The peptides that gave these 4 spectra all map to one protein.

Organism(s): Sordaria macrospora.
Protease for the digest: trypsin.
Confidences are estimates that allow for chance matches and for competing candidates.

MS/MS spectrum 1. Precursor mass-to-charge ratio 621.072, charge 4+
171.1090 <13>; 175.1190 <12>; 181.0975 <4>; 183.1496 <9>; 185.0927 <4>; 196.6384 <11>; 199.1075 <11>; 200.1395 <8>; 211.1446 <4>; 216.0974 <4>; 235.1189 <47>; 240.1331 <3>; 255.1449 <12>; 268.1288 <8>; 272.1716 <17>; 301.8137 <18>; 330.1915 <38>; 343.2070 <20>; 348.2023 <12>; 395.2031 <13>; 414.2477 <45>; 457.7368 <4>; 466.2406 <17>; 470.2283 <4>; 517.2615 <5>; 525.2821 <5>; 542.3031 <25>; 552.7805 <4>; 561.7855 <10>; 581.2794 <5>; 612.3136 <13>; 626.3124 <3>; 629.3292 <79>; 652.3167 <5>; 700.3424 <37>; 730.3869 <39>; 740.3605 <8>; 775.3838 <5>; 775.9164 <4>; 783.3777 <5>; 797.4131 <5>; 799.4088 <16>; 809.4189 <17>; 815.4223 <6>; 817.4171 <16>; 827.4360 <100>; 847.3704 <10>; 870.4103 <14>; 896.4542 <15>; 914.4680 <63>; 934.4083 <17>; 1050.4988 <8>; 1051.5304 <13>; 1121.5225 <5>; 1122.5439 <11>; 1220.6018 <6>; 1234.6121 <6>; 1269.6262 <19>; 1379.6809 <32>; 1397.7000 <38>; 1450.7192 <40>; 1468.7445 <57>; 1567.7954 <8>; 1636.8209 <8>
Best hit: HPLPSVGEPHAFQAVSPTSQAAPR
Posterior probability: 0.99
Explained peaks:
* 175.1190 = y1
* 272.1716 = y2
* 343.2070 = y3
* 414.2477 = y4
* 542.3031 = y5
* 629.3292 = y6
* 730.3869 = y7
* 827.4360 = y8
* 235.1189 = b2
* 348.2023 = b3
* 817.4171 = b8
* 914.4680 = b9
* 457.7368 = b9^2+
* 1051.5304 = b10
* 561.7855 = b11^2+
* 1269.6262 = b12
* 1397.7000 = b13
* 1468.7445 = b14
* 1567.7954 = b15
* 255.1449 = y2-17
* 525.2821 = y5-17
* 612.3136 = y6-17
* 809.4189 = y8-18
* 330.1915 = b3-18
* 799.4088 = b8-18
* 896.4542 = b9-18
* 517.2615 = b10-18^2+
* 552.7805 = b11-18^2+
* 626.3124 = b12-18^2+
* 1379.6809 = b13-18
* 1450.7192 = b14-18
* 775.3838 = b15-18^2+
* 1636.8209 = b16-18
* 181.0975 = internal PT-18
* 183.1496 = internal PL-28
* 185.0927 = internal PS
* 199.1075 = internal PT
* 211.1446 = internal PL
* 216.0974 = internal SQ
* 240.1331 = internal AAP
* 581.2794 = internal PHAFQ
* 652.3167 = internal PHAFQA
Probably co-isolated: AKEGLGSATLSM[+15.9949]AYAGYR, charge 3, m/z 621.31; its peaks: b2 200.1395, y3 395.2031, y4 466.2406, y6 700.3424, b9 815.4223, y7 847.3704, y8 934.4083

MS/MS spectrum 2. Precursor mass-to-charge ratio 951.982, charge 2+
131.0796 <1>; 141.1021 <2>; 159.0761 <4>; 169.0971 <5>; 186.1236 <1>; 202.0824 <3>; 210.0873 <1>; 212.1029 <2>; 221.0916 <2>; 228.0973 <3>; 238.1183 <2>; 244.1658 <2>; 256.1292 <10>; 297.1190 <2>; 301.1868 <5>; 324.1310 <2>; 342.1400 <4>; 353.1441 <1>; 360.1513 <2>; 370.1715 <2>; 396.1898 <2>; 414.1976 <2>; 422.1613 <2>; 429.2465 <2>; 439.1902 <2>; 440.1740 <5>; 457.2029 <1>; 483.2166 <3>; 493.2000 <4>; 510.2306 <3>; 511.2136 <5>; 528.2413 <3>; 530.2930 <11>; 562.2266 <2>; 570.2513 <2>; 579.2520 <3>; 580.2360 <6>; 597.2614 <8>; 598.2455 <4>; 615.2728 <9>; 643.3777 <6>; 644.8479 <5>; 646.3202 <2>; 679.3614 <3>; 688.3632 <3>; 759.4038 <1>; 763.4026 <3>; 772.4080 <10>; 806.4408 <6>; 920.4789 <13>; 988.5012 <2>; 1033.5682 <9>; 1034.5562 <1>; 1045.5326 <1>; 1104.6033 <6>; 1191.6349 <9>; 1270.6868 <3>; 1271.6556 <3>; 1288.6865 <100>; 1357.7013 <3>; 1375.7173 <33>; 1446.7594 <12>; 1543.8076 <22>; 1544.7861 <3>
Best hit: GTSNPASPSALNYITQGPK
Posterior probability: 0.99
Explained peaks:
* 244.1658 = y2
* 301.1868 = y3
* 429.2465 = y4
* 530.2930 = y5
* 643.3777 = y6
* 806.4408 = y7
* 920.4789 = y8
* 1033.5682 = y9
* 1104.6033 = y10
* 1191.6349 = y11
* 1288.6865 = y12
* 644.8479 = y12^2+
* 1375.7173 = y13
* 688.3632 = y13^2+
* 1446.7594 = y14
* 1543.8076 = y15
* 772.4080 = y15^2+
* 159.0761 = b2
* 360.1513 = b4
* 457.2029 = b5
* 528.2413 = b6
* 615.2728 = b7
* 1270.6868 = y12-18
* 1271.6556 = y12-17
* 1357.7013 = y13-18
* 679.3614 = y13-18^2+
* 763.4026 = y15-18^2+
* 228.0973 = b3-18
* 342.1400 = b4-18
* 439.1902 = b5-18
* 440.1740 = b5-17
* 510.2306 = b6-18
* 511.2136 = b6-17
* 597.2614 = b7-18
* 598.2455 = b7-17
* 131.0796 = a2
* 141.1021 = internal PA-28
* 169.0971 = internal PA
* 202.0824 = internal SN
* 212.1029 = internal NP
* 238.1183 = internal PAS-18
* 256.1292 = internal PAS
* 370.1715 = internal SNPA
* 646.3202 = internal PSALNY

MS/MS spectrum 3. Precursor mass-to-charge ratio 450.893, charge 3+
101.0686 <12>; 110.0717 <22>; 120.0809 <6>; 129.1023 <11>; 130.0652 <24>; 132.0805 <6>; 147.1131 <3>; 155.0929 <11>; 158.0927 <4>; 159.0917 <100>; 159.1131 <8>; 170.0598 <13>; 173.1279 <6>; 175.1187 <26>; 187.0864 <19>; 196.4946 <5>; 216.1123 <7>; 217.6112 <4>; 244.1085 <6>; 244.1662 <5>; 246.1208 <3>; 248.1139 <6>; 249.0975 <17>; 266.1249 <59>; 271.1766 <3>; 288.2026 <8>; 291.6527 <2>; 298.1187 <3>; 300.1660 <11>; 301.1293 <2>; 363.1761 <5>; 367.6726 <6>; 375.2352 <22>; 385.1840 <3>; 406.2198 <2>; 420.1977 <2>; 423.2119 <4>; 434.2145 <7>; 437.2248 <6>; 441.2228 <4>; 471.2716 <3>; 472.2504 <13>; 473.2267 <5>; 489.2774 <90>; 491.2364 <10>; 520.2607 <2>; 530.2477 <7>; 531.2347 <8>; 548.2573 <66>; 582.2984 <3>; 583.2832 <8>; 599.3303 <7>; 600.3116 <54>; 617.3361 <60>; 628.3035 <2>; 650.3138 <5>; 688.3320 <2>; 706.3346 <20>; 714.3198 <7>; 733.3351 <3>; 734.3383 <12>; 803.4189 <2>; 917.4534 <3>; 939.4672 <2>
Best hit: HQPAGGWQNSIR
Posterior probability: 0.99
Explained peaks:
* 175.1187 = y1
* 288.2026 = y2
* 375.2352 = y3
* 489.2774 = y4
* 617.3361 = y5
* 803.4189 = y6
* 917.4534 = y8
* 266.1249 = b2
* 363.1761 = b3
* 434.2145 = b4
* 217.6112 = b4^2+
* 491.2364 = b5
* 246.1208 = b5^2+
* 548.2573 = b6
* 734.3383 = b7
* 367.6726 = b7^2+
* 158.0927 = y1-17
* 271.1766 = y2-17
* 471.2716 = y4-18
* 472.2504 = y4-17
* 599.3303 = y5-18
* 600.3116 = y5-17
* 300.1660 = y5-18^2+
* 248.1139 = b2-18
* 249.0975 = b2-17
* 473.2267 = b5-18
* 530.2477 = b6-18
* 531.2347 = b6-17
* 406.2198 = a4
* 520.2607 = a6
* 216.1123 = internal GW-28
* 244.1085 = internal GW
* 301.1293 = internal GGW
* 110.0717 = imm H
* 159.0917 = imm W

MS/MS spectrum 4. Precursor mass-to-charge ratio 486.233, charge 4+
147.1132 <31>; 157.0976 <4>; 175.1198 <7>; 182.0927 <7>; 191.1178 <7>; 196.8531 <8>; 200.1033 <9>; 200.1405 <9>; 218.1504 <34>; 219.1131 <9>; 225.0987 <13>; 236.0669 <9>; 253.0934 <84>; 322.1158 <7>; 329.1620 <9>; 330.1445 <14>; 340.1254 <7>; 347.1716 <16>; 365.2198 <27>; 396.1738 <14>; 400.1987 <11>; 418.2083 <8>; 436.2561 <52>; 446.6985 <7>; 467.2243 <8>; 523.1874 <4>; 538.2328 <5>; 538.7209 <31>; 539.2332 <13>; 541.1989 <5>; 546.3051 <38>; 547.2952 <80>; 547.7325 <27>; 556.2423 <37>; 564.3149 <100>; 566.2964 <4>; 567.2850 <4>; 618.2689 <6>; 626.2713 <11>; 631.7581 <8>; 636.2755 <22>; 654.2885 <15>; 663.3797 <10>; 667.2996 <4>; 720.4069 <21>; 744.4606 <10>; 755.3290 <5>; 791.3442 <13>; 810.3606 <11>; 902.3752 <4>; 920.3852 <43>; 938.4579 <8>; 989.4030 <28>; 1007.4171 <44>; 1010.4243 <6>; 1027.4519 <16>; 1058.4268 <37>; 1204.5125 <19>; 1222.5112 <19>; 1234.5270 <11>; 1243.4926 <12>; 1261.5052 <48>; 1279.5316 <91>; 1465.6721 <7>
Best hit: DHSNSIHESSQGVQAFAK
Posterior probability: 0.99
Explained peaks:
* 147.1132 = y1
* 218.1504 = y2
* 365.2198 = y3
* 436.2561 = y4
* 564.3149 = y5
* 663.3797 = y6
* 720.4069 = y7
* 253.0934 = b2
* 340.1254 = b3
* 541.1989 = b5
* 654.2885 = b6
* 791.3442 = b7
* 396.1738 = b7^2+
* 920.3852 = b8
* 1007.4171 = b9
* 547.7325 = b10^2+
* 1222.5112 = b11
* 1279.5316 = b12
* 200.1405 = y2-18
* 567.2850 = y11-18^2+
* 322.1158 = b3-18
* 523.1874 = b5-18
* 636.2755 = b6-18
* 902.3752 = b8-18
* 989.4030 = b9-18
* 538.7209 = b10-18^2+
* 631.7581 = b12-17^2+
* 225.0987 = a2
* 157.0976 = internal GV
* 191.1178 = internal AF-28
* 200.1033 = internal QA
* 219.1131 = internal AF
* 347.1716 = internal QAF
* 418.2083 = internal QAFA
* 467.2243 = internal SIHE

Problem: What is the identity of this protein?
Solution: Uncharacterized protein (SMACR_00110, A0A8S8ZVM6).

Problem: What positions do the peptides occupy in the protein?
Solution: DHSNSIHESSQGVQAFAK (110-127), HPLPSVGEPHAFQAVSPTSQAAPR (268-291), HQPAGGWQNSIR (390-401), GTSNPASPSALNYITQGPK (450-468).

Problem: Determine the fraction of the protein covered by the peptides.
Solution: The protein has 709 residues and they cover 73 of them (10%).